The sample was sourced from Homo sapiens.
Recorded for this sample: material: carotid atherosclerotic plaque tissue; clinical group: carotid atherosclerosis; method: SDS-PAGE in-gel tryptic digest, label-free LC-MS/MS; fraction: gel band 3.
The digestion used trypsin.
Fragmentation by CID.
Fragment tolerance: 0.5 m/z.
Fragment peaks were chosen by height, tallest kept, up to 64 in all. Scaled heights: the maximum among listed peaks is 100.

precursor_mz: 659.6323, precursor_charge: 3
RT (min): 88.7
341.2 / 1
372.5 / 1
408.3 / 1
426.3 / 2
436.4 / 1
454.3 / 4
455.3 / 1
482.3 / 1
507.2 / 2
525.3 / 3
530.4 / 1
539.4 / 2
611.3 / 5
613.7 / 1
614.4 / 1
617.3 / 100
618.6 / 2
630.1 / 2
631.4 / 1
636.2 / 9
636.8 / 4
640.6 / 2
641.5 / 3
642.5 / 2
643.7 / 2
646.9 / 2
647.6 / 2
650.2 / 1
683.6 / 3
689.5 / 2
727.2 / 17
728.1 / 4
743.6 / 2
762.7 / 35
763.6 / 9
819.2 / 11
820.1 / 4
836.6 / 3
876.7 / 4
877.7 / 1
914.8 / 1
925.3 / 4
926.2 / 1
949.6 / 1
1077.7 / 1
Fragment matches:
| m/z | ion |
|---|---|
| 683.6 | y10++ |
| 727.2 | y11++ |
| 762.7 | y12++ |
| 819.2 | y13++ |
| 876.7 | y14++ |
| 925.3 | y15++ |
| 617.3 | y15+++ |
| 636.2 | y16+++ |
| 454.3 | b5+ |
| 525.3 | b6+ |
| 455.3 | b5+ M+1 |
Putative IDs:
#1 AGPDLASC[+71.0371]LDVDEC[+57.0215]RER (0.60)
#2 other (0.40)
Measured neutral mass: 1975.875 Da